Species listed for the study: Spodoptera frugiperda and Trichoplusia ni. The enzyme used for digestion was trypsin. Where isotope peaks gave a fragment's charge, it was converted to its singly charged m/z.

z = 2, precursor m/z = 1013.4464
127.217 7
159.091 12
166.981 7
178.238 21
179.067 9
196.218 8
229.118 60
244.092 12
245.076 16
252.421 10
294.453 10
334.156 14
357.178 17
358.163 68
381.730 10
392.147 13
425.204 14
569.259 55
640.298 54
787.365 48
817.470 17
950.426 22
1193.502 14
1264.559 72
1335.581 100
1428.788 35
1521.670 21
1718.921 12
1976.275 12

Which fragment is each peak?
425.204 is y3; 569.259 is y5; 640.298 is y6; 787.365 is y7; 950.426 is y8; 1193.502 is y10; 1264.559 is y11; 1335.581 is y12; 1521.670 is y13; 229.118 is b2; 358.163 is b3; 244.092 is int(NE); 245.076 is int(DE); 334.156 is int(FW); 392.147 is int(DEF); 159.091 is imm. W

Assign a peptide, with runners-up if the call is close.
LDEFWAANEYFAGSYDK [99%]

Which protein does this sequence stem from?
Glucose-6-phosphate 1-dehydrogenase (LOC113501060, A0A7E5WBQ7, Trichoplusia ni), residues 77 to 93 (shared; other genes: 1).

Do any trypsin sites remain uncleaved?
Count: 0.